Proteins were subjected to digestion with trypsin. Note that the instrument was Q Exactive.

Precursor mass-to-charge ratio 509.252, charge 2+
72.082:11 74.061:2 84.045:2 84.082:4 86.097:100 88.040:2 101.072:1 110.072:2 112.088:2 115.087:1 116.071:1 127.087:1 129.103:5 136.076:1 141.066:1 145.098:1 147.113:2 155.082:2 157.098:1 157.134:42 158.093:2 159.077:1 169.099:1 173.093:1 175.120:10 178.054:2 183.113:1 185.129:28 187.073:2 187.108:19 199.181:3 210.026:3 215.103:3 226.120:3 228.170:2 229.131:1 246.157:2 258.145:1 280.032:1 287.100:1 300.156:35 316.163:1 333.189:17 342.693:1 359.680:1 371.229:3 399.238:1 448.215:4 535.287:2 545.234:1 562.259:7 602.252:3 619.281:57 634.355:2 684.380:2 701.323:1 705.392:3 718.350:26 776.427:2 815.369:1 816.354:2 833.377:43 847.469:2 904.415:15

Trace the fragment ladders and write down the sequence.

Precursor record: m/z 509.252 | charge 2+ | neutral mass 1016.489 Da.

y series read C-terminus first; origin at water plus a proton (19.018):
y1 175.120: +156.102 = R
y2 246.157: +71.037 = A
y3 333.189: +87.032 = S
y4 448.215: +115.026 = D
y5 562.259: +114.044 = N
y6 619.281: +57.022 = G
y7 718.350: +99.069 = V
y8 833.377: +115.027 = D
y9 904.415: +71.038 = A
MH+ minus the last y ion: 113.08 = L/I

Reading the b ions from the N-terminus, with a proton (1.007) as the start:
b2 185.129: +184.122 = perhaps A + L/I (order unknown)
b3 300.156: +115.027 = D

The matching sequence is LADVGNDSAR, which has a calculated mass of 1016.489 Da. Telling L from I takes more than these masses.

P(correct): 0.99
Labelled peaks:
72.082: immonium V
86.097: immonium L/I
88.040: immonium D
112.088: immonium R-NH3
129.103: int. VG-CO
141.066: int. SA-H2O
157.098: int. VG
157.134: a2
158.093: y1-NH3
159.077: int. SA
175.120: y1
185.129: b2
187.073: int. AD
187.108: int. DV-CO
215.103: int. DV
229.131: y2-NH3
246.157: y2
287.100: int. GND
300.156: b3
316.163: y3-NH3
333.189: y3
359.680: y7²⁺
448.215: y4
545.234: y5-NH3
562.259: y5
602.252: y6-NH3
619.281: y6
701.323: y7-NH3
718.350: y7
815.369: y8-H2O
816.354: y8-NH3
833.377: y8
904.415: y9